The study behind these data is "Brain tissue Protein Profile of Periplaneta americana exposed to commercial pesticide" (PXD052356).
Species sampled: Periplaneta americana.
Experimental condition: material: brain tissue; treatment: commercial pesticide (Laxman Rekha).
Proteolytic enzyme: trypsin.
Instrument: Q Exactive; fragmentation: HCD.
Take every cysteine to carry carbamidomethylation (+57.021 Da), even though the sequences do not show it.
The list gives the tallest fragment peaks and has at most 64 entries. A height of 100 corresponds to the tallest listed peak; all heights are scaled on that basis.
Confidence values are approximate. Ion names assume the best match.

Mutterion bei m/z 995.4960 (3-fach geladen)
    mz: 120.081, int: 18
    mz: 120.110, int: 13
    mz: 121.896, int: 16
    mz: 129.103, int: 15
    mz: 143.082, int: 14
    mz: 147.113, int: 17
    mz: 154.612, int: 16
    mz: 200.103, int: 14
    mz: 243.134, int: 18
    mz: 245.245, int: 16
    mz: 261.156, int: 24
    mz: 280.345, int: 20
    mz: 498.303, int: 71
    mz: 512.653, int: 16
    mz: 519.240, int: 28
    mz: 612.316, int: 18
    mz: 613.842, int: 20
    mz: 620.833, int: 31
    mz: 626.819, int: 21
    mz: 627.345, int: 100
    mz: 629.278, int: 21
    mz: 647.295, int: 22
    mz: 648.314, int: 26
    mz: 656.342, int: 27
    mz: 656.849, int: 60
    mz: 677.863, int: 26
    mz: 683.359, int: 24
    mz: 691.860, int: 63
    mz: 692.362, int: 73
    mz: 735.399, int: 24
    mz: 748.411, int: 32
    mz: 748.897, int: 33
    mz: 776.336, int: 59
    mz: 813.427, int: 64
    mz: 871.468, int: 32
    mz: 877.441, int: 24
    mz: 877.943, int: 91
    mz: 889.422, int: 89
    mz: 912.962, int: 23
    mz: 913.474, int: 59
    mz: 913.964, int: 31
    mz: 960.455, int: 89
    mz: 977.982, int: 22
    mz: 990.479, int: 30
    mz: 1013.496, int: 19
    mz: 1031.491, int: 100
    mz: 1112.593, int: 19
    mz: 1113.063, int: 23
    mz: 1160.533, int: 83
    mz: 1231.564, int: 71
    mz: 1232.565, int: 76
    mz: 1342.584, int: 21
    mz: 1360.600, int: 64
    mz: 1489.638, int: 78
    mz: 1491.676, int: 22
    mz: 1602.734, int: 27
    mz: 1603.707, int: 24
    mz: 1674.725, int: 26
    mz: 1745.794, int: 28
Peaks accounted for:
147.113 → y1 +K
261.156 → y2 +N
519.240 → y4 +EE
647.295 → y5 +Q
776.336 → y6 +E
889.422 → y7 +L
960.455 → y8 +A
1031.491 → y9 +A
1160.533 → y10 +E
1231.564 → y11 +A
1360.600 → y12 +E
1489.638 → y13 +E
1602.734 → y14 +L
498.303 → b4
627.345 → b5 +E
1112.593 → b9
620.833 → b10^2+ +Q
656.342 → b11^2+ +A
691.860 → b12^2+ +A
748.411 → b13^2+ +L
877.441 → b15^2+ +EE
912.962 → b16^2+ +A
129.103 → y1-H2O
629.278 → y5-H2O
1013.496 → y9-H2O
1342.584 → y12-H2O
612.316 → b10-NH3^2+
683.359 → b12-NH3^2+
143.082 → internal AA
200.103 → internal QA
692.362 → b12^2+ isotope
1232.565 → y11 isotope
What it could be:
1. RLEVEKDELQAALEEAEAALEQEENK (high)
Modifications: none
Chemical formula: C125H206N34O50
Calculated monoisotopic mass: 2983.4622 Da
Mass error: +1.3 ppm
Bond coverage: 18 of 25
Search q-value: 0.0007
Protein match: Myosin heavy chain, muscle (ANN_16030, A0ABQ8SHU0)
Organism: Periplaneta americana
Residues the ladder does not order: R1-V4, K6-L9